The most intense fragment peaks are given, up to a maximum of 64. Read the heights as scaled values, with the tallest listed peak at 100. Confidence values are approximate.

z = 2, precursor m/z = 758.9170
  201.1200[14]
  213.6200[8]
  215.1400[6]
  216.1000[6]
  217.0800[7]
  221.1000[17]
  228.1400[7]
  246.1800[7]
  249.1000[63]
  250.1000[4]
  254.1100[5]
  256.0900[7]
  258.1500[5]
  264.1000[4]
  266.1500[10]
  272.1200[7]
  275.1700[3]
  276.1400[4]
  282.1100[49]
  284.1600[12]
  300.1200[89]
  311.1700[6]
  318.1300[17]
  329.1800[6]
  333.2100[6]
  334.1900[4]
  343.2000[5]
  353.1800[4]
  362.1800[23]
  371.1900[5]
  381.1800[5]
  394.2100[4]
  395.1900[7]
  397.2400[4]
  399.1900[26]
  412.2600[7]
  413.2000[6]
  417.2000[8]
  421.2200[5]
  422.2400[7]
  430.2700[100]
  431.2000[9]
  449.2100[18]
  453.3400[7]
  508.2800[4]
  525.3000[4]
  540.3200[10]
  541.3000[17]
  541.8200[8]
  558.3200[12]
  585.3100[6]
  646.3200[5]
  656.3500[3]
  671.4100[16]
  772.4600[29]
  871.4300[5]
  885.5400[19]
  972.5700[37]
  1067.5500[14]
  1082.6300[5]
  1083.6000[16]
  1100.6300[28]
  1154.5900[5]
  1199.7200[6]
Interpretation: DTTVQSLTLQPSVK
Confidence in the match: near certain, 99%
Chemical formula: C65H113N17O24; Calculated mass: 1515.8144 Da; Precursor mass error: +3.3 ppm; Bond coverage: 11 of 13; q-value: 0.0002; Observed mass: 1515.819 Da; Stretches of unproven order: D1-T2, V13-K14
Labelled peaks: 430.2700 is y4; 300.1200 is b3-H2O; 972.5700 is y9; 772.4600 is y7; 1100.6300 is y10; 399.1900 is b4-H2O; 885.5400 is y8; 541.3000 is y5-NH3; 318.1300 is b3; 671.4100 is y6; 1083.6000 is y10-NH3; 558.3200 is y5; 284.1600 is int(PSV); 540.3200 is y5-H2O; 266.1500 is int(PSV-H2O); 541.8200 is y10-H2O²⁺; 417.2000 is b4; 246.1800 is y2; 217.0800 is b2; 412.2600 is y4-H2O; 311.1700 is int(TVQ-H2O); 216.1000 is int(QS); 1199.7200 is y11; 329.1800 is int(TVQ); 215.1400 is int(LT); 333.2100 is y3; 1082.6300 is y10-H2O; 343.2000 is int(TLQ)

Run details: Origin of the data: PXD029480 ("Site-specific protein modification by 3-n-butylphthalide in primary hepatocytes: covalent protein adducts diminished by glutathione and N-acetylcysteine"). Sample origin: Rattus norvegicus. Peptides were generated by digestion with trypsin. Tandem mass spectra were obtained on Q Exactive HF-X.